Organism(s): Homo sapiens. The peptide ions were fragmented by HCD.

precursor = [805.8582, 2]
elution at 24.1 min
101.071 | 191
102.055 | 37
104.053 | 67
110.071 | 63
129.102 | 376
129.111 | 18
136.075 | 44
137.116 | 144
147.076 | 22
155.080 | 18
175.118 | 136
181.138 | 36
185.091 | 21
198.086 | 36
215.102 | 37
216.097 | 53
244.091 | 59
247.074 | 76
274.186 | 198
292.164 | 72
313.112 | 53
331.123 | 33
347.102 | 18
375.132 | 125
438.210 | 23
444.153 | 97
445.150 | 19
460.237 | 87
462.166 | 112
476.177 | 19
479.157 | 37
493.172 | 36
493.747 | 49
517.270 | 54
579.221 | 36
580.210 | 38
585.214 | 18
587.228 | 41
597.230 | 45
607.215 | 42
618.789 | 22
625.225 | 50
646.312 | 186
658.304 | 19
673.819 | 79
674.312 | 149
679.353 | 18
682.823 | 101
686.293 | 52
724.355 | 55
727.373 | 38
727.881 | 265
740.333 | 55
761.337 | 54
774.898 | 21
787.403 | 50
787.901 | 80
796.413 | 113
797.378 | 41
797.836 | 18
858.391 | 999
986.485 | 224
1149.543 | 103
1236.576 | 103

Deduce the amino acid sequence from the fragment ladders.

The uncharged mass of the precursor at m/z 805.8582 (2+) is 1609.702 Da.

Reading from the C-terminal end, the y series starts at water plus a proton (19.018):
y1 175.118: +156.100 = R
y2 274.186: +99.068 = V
y4 517.270: +243.084 = a gap that fits D + Q, or E + N, or G + W (order open)
y5 646.312: +129.042 = E
y6 761.337: +115.025 = D
y7 858.391: +97.054 = P
y8 986.485: +128.094 = K
y9 1149.543: +163.058 = Y
y10 1236.576: +87.033 = S
How far from the last y ion to MH+? 374.13 = residues left unassigned

b series (read from the N-terminus; start 1.007, a proton):
b2 247.074: +246.067 = a gap that fits D + M (order open)
b3 375.132: +128.058 = Q
b4 462.166: +87.034 = S
b5 625.225: +163.059 = Y

That gives [gap 246.067]QSYKPDE[gap 243.084]VR; these steps do not settle the rest.

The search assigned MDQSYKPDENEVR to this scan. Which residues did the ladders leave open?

246.067: MD, 246.067 by calculation
243.084: NE, 243.086 by calculation
The whole peptide comes to 1609.704 Da, against 1609.702 measured.

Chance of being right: 99%
Fragment ions: 175.118 y1; 274.186 y2; 517.270 y4; 646.312 y5; 761.337 y6; 858.391 y7; 986.485 y8; 493.747 y8²⁺; 1149.543 y9; 1236.576 y10; 618.789 y10²⁺; 682.823 y11²⁺; 740.333 y12²⁺; 247.074 b2; 375.132 b3; 462.166 b4; 625.225 b5; 673.819 y11-H2O²⁺; 674.312 y11-NH3²⁺; 444.153 b4-H2O; 607.215 b5-H2O; 597.230 a5; 198.086 int. QS-H2O; 216.097 int. QS; 244.091 int. DQ; 292.164 int. YK; 313.112 int. DQS-H2O; 331.123 int. DQS; 585.214 int. PDENE; 101.071 Q immonium; 102.055 E immonium; 104.053 M immonium; 129.111 R immonium; 136.075 Y immonium